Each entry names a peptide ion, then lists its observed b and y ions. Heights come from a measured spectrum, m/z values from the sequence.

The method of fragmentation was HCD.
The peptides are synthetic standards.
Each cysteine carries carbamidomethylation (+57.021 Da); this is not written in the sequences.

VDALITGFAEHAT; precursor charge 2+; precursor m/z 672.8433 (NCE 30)
120.0655 <20> y1
215.1026 <390> b2
286.1397 <999> b3
328.1616 <250> y3
399.2238 <410> b4
457.2041 <80> y4
473.7351 <10> y9 2+
512.3079 <50> b5
528.2413 <100> y5
675.3097 <70> y6
732.3311 <280> y7
833.3788 <669> y8
946.4629 <370> y9
1059.5470 <70> y10
1130.5841 <50> y11
1245.6110 <30> y12

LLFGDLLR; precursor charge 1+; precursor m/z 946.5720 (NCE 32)
175.1190 <629> y1
227.1754 <280> b2
288.2030 <110> y2
374.2438 <50> b3
401.2871 <999> y3
516.3140 <50> y4
546.2922 <340> b5
573.3355 <50> y5
659.3763 <250> b6
720.4039 <50> y6
772.4603 <50> b7
833.4880 <50> y7

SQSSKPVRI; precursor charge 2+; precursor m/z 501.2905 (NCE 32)
132.1019 <10> y1
216.0979 <609> b2
288.2030 <40> y2
303.1299 <120> b3
306.7132 <30> y5 2+
350.2292 <20> y6 2+
387.2714 <20> y3
390.1619 <20> b4
393.7452 <240> y7 2+
435.7432 <110> b8 2+
457.7745 <70> y8 2+
484.3242 <909> y4
518.2569 <10> b5
612.4191 <200> y5
699.4512 <350> y6
786.4832 <999> y7

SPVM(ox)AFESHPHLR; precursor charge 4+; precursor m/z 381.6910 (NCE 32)
175.1190 <160> y1
185.0921 <60> b2
213.1346 <40> y3 2+
261.6610 <130> y4 2+
284.1605 <180> b3
288.2030 <90> y2
330.1904 <90> y5 2+
373.7065 <60> y6 2+
425.2619 <140> y3
431.1959 <190> b4
438.2278 <90> y7 2+
502.2330 <90> b5
511.7620 <30> y8 2+
522.3147 <999> y4
547.2805 <20> y9 2+
659.3736 <50> y5
746.4056 <60> y6
875.4482 <30> y7
1022.5167 <10> y8

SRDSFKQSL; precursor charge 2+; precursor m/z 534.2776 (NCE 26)
219.1339 <285> y2
347.1925 <143> y3
425.2143 <571> b7 2+
468.7303 <714> b8 2+
593.2678 <285> b5
721.3628 <999> b6
849.4213 <285> b7

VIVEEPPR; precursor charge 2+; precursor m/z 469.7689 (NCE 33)
175.1190 <140> y1
213.1598 <330> b2
272.1717 <30> y2
312.2282 <20> b3
369.2245 <509> y3
498.2671 <250> y4
627.3097 <430> y5
726.3781 <999> y6
839.4622 <60> y7

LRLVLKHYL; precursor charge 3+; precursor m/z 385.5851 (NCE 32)
132.1019 <440> y1
192.1419 <40> b3 2+
270.1924 <899> b2
295.1652 <250> y2
337.2052 <50> y5 2+
383.2765 <899> b3
430.7951 <320> b7 2+
432.2242 <669> y3
482.3449 <799> b4
512.3267 <170> b8 2+
521.3320 <320> y8 2+
560.3191 <300> y4
595.4290 <140> b5
673.4032 <130> y5
723.5240 <999> b6
860.5829 <60> b7

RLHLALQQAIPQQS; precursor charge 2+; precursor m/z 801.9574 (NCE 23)
234.1084 <65> y2
459.2198 <999> y4
516.3091 <65> b9 2+
520.3354 <16> b4
572.3038 <33> y5
572.8511 <49> b10 2+
685.4068 <33> b12 2+
704.4566 <16> b6
749.4361 <131> b13 2+
771.3995 <16> y7
832.5152 <33> b7
1031.6108 <49> b9
1144.6949 <966> b10
1369.8063 <33> b12

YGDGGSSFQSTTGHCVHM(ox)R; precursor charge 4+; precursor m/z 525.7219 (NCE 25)
175.1190 <20> y1
221.0921 <120> b2
322.1544 <10> y2
336.1190 <50> b3
338.4850 <10> y8 3+
372.1675 <20> y9 3+
393.1405 <20> b4
401.1782 <50> y10 3+
428.1893 <50> y6 2+
443.8644 <30> y11 3+
456.7000 <100> y7 2+
459.2133 <30> y3
492.8872 <40> y12 3+
507.2238 <180> y8 2+
521.8979 <20> y13 3+
537.1940 <30> b6
550.9086 <10> y14 3+
557.7477 <270> y9 2+
569.9157 <20> y15 3+
588.9229 <50> y16 3+
601.2637 <999> y10 2+
624.2260 <140> b7
627.2652 <30> y17 3+
646.2723 <30> y18 3+
665.2930 <430> y11 2+
718.3123 <40> y5
738.8271 <170> y12 2+
771.2944 <50> b8
782.3432 <100> y13 2+
825.8592 <60> y14 2+
854.3699 <30> y15 2+
855.3712 <30> y6
882.8807 <30> y16 2+

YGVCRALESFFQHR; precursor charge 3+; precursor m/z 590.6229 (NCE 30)
156.5926 <10> y2 2+
175.1190 <120> y1
221.0921 <160> b2
294.1561 <100> y4 2+
312.1779 <100> y2
318.6497 <10> b5 2+
320.1605 <20> b3
354.1683 <30> b6 2+
367.6903 <70> y5 2+
410.7104 <30> b7 2+
411.2063 <130> y6 2+
440.2365 <210> y3
475.2317 <60> b8 2+
475.7276 <70> y7 2+
518.7477 <70> b9 2+
532.2696 <10> y8 2+
587.3049 <410> y4
592.2819 <10> b10 2+
636.2922 <20> b5
645.8387 <40> y10 2+
707.3293 <60> b6
725.8541 <350> y11 2+
734.3733 <160> y5
775.3882 <300> y12 2+
803.8990 <999> y13 2+
820.4134 <80> b7
821.4053 <310> y6
949.4560 <100> b8
950.4479 <180> y7
1036.4880 <90> b9
1063.5320 <20> y8
1183.5564 <50> b10

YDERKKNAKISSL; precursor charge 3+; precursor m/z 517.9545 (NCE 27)
132.1019 <617> y1
219.1339 <470> y2
279.0975 <294> b2
306.1660 <118> y3
408.1401 <59> b3
410.7192 <734> b6 2+
419.2500 <176> y4
430.7636 <294> y8 2+
467.7407 <147> b7 2+
547.3450 <88> y5
567.3067 <176> b9 2+
572.8617 <352> y10 2+
618.3821 <176> y6
623.8488 <470> b10 2+
637.3830 <734> y11 2+
667.3647 <734> b11 2+
692.3362 <206> b5
694.8964 <705> y12 2+
710.8808 <999> b12 2+
732.4250 <352> y7
820.4312 <29> b6
860.5200 <29> y8

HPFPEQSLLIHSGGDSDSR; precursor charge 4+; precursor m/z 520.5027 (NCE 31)
175.1190 <90> y1
235.1190 <589> b2
240.1237 <80> b4 2+
262.1510 <839> y2
304.6450 <70> b5 2+
368.6743 <40> b6 2+
377.1779 <80> y3
382.1874 <999> b3
412.1903 <50> b7 2+
459.1890 <799> y9 2+
464.2100 <180> y4
479.2401 <150> b4
515.7311 <340> y10 2+
566.6078 <20> y16 3+
572.2731 <569> y11 2+
579.2369 <30> y5
608.2827 <460> b5
628.8151 <280> y12 2+
636.2584 <60> y6
672.3311 <539> y13 2+
693.2798 <280> y7
722.3726 <20> b13 2+
736.3413 <200> b6
780.3118 <789> y8
823.3734 <150> b7
849.4081 <20> y16 2+
917.3708 <440> y9
936.4574 <40> b8
1030.4548 <100> y10
1143.5389 <40> y11